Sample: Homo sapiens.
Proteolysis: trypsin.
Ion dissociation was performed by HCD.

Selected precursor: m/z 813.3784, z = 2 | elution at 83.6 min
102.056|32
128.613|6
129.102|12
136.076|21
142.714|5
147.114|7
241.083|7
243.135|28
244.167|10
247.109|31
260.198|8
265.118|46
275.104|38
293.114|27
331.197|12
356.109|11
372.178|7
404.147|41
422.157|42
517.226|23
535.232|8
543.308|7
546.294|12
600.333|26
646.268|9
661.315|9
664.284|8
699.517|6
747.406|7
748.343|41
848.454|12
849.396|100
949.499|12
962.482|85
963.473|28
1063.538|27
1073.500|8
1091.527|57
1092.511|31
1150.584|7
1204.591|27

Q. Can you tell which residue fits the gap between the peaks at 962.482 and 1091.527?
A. The gap is 129.045, which matches glutamate (E), residue mass 129.043.

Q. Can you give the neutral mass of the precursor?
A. Computed: 1624.742 Da. Method: (m/z − 1.00728) × 2.

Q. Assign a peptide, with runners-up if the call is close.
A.
* EYELEITSDSQSPK (0.99)

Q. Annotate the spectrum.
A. 849.396: y_8+; 962.482: y_9+; 1091.527: y_10+; 265.118: a_2+; 422.157: b_3+; 748.343: y_7+; 404.147: b_3-H2O+; 275.104: b_2-H2O+; 102.056: a_1+; 243.135: int EL; 1204.591: y_11+; 293.114: b_2+; 517.226: b_4-H2O+; 136.076: immonium Y; 546.294: y_5+; 331.197: y_3+; 129.102: y_1-H2O+; 244.167: y_2+; 661.315: y_6+; 646.268: b_5-H2O+; 664.284: b_5+; 535.232: b_4+; 1073.500: y_10-H2O+; 147.114: y_1+; 372.178: int ELE

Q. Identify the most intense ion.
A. That peak, m/z 849.396, is y_8+: the last 8 residues (TSDSQSPK), charge 1+.

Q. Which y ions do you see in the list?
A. y1, y2, y3, y5, y6, y7, y8, y9, y10 and y11.

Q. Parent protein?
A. Alanine- and arginine-rich domain-containing protein (AARD, Q4LEZ3), residues 135 to 148.